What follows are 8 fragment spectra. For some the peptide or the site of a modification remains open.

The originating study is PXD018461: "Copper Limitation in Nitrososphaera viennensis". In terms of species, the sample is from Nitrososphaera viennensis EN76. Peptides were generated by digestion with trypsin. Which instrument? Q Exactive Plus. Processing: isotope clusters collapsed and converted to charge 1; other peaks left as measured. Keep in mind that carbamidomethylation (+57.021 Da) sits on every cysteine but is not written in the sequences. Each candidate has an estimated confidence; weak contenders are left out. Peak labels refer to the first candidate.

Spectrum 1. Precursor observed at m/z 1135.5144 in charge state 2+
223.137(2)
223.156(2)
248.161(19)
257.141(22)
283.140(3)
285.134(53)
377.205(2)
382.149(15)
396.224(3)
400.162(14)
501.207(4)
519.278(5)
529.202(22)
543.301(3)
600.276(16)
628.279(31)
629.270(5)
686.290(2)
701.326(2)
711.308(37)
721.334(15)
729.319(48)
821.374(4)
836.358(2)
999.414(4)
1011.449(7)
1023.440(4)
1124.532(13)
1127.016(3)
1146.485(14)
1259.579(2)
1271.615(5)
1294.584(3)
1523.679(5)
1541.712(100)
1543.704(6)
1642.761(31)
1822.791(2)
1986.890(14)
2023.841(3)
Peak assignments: y2 248.161, a2 257.141, internal-PGGA 283.140, b2 285.134, y3 377.205, b3-H2O 382.149, internal-PGGAI 396.224, b3 400.162, a4 501.207, y5 519.278, b4 529.202, a5 600.276, b5 628.279, a6 701.326, b6-H2O 711.308, y7 721.334, b6 729.319, y8 836.358, y9 999.414, b10 1011.449, b11 1124.532, precursor-NH3 2+ 1127.016, y10 1146.485, y11 1259.579, b12 1271.615, y15-H2O 1523.679, y15 1541.712, y16 1642.761, b17 1822.791
Putative IDs:
#1 HFDEVTPGGAIFYDSDAAETK: secure
Molecular formula: C101H144N24O36
Monoisotopic mass: 2269.0175 Da
Bond coverage: 14 of 20

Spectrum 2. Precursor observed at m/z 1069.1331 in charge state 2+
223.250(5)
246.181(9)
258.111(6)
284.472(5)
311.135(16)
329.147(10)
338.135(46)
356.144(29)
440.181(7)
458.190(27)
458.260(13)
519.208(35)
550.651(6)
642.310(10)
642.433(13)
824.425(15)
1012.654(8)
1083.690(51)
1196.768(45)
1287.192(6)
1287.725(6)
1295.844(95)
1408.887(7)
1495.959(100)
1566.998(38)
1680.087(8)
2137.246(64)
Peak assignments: internal-QE 258.111, b3-H2O 311.135, b3 329.147, b4-H2O 440.181, b4 458.190, b6 642.310, y5 642.433, y8 1012.654, y9 1083.690, y10 1196.768, y11 1295.844, y13 1495.959, y14 1566.998, y15 1680.087
Putative IDs:
#1 EAQELASIVIAEKIIQILR: secure
Molecular formula: C96H169N25O29
Monoisotopic mass: 2136.2518 Da
Bond coverage: 9 of 18

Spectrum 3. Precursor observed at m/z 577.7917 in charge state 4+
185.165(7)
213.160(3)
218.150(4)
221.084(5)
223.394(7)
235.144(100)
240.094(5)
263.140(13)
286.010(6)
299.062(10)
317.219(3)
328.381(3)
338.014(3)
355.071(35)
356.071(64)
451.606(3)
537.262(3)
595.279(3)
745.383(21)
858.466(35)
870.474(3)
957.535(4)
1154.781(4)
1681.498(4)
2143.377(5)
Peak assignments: internal-VI-CO 185.165, internal-VI 213.160, y2 218.150, a2 235.144, b2 263.140, y3 317.219, y7 745.383, y8 858.466, y9 957.535
Putative IDs:
#1 YVINTHSHFDHVLGNEQVAK: probable
Molecular formula: C103H154N30O31
Monoisotopic mass: 2307.1396 Da
Bond coverage: 6 of 19

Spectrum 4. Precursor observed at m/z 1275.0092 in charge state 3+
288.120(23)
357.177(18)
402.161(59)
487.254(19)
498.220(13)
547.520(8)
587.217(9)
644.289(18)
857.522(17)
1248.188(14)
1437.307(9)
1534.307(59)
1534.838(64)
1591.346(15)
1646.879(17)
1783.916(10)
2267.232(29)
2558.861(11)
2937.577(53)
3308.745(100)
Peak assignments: b3 288.120, internal-ENI 357.177, b4 402.161, b5-NH3 498.220, b6 644.289, y8 857.522, y28 2937.577, y31 3308.745
Putative IDs:
#1 TGENIEIESDQLLLATGRVPNSDTLALDLAGVRVDK: uncertain

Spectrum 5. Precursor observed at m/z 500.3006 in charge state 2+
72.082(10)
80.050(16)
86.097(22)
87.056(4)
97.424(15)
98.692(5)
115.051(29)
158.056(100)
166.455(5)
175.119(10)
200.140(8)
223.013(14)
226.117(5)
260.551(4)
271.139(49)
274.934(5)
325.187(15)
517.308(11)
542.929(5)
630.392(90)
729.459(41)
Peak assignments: imm V 72.082, imm L/I 86.097, a1 87.056, y1 175.119, b2-NH3 226.117
Putative IDs:
#1 NKAIVLDAR: uncertain

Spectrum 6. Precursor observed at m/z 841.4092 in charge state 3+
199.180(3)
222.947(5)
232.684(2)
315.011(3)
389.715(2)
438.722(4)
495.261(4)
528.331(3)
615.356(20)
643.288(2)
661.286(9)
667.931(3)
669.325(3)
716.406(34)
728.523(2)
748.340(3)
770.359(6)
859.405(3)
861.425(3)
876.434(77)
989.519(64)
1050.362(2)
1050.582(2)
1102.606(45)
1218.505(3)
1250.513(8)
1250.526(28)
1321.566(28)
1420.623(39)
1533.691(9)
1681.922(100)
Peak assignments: y8 2+ 438.722, y9 2+ 495.261, y6 615.356, b12 2+ 661.286, b6 669.325, y7 716.406, b7 770.359, y8-NH3 859.405, y8 876.434, y9 989.519, y10 1102.606, b11 1250.513, b12 1321.566, b13 1420.623, b14 1533.691
Putative IDs:
#1 ITTHSETYDSDAVIICTGASPRK: probable
Molecular formula: C106H172N30O39S
Monoisotopic mass: 2521.2119 Da
Bond coverage: 9 of 22

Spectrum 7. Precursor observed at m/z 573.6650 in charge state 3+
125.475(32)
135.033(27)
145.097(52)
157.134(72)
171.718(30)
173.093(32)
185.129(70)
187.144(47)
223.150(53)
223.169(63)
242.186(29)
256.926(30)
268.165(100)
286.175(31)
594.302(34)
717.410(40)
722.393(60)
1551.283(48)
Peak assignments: a2 145.097, internal-LA-CO 157.134, b2 173.093, internal-LA 185.129, internal-LK 242.186, b3-H2O 268.165, b3 286.175, y5 594.302, y13 2+ 717.410, y6 722.393
Putative IDs:
#1 ATLAIIDSVLKQGSFR: probable
Molecular formula: C77H131N21O23
Monoisotopic mass: 1717.9727 Da
Bond coverage: 4 of 15

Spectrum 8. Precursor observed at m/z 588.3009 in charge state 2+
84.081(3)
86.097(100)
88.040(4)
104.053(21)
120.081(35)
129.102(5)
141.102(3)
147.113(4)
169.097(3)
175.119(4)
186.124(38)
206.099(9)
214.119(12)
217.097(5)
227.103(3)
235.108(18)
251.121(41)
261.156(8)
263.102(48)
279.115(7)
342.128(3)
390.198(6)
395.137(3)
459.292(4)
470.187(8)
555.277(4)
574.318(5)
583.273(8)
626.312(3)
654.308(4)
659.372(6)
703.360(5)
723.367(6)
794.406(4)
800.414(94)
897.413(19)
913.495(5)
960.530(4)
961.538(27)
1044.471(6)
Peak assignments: imm K-NH3 84.081, imm L/I 86.097, imm D 88.040, imm F 120.081, y1-H2O 129.102, y1 147.113, internal-PE 227.103, a2 235.108, b2 263.102, internal-PED 342.128, y4 459.292, internal-PEDQ 470.187, y5 574.318, internal-PEDQL 583.273, internal-PEDQLA 654.308, y6 703.360, y7 800.414, y8 913.495
Putative IDs:
#1 FDIPEDQLAK: secure
Molecular formula: C53H82N12O18
Monoisotopic mass: 1174.5870 Da
Bond coverage: 6 of 9